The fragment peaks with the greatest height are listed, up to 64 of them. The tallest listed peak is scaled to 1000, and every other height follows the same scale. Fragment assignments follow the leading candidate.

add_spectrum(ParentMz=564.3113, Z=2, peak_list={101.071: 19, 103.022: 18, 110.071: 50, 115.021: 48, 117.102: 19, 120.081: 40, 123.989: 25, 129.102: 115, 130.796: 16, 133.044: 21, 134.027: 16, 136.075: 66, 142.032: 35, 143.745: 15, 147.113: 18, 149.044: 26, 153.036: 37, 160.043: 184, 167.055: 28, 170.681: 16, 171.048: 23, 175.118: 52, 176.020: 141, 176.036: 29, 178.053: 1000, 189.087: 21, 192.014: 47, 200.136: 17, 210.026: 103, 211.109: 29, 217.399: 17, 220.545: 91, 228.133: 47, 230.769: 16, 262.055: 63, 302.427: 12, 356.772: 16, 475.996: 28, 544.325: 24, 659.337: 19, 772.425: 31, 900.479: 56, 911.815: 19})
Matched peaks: {"175.118": "y1 +R", "544.325": "y4 +QQL", "659.337": "y5 +D", "772.425": "y6 +L", "900.479": "y7 +Q", "228.133": "b2 +VQ", "211.109": "b2-NH3", "200.136": "a2", "101.071": "Q immonium"}
Top candidate: VQQLDQQLR - 90%
Mods: none
Formula: C47H82N16O16
Share of listed intensity explained: 11%
Bonds covered: 5 of 8
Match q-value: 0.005
Measured neutral mass: 1126.608 Da
Stretches of unproven order: V1-Q2, Q6-L8

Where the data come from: Protein cleavage by trypsin. Note that the instrument was Orbitrap Fusion. Charge deconvolution was applied to those fragments whose charge was readable.